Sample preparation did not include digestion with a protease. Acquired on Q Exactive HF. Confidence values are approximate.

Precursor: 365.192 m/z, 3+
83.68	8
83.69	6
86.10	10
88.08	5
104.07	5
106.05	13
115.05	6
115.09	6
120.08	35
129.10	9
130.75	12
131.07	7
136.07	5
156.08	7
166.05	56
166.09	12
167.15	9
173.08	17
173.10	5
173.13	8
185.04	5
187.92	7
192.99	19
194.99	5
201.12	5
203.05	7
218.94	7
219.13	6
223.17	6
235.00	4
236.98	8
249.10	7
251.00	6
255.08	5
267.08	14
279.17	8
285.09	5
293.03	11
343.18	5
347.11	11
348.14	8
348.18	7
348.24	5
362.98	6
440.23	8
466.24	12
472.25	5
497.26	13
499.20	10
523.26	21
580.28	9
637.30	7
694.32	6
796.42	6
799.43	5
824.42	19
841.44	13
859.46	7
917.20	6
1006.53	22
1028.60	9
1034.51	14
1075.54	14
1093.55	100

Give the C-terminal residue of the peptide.
S, that is, serine.

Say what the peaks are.
106.05 is y1 +S | 466.24 is y4 +GRF | 523.26 is y5 +G | 580.28 is y6 +G | 637.30 is y7 +G | 694.32 is y8 +G | 343.18 is b8++ | 841.44 is b9 +R | 440.23 is b4-NH3 | 497.26 is b5-NH3 | 824.42 is b9-NH3 | 120.08 is imm(F)

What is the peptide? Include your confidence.
RRSGGGGGRFS
Est. probability: 99%

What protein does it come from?
Keratin, type II cytoskeletal 1 (KRT1, P04264), residues 37 to 47.

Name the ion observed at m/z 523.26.
The signal at m/z 523.26 is annotated y5: the last 5 residues (GGRFS), charge 1+.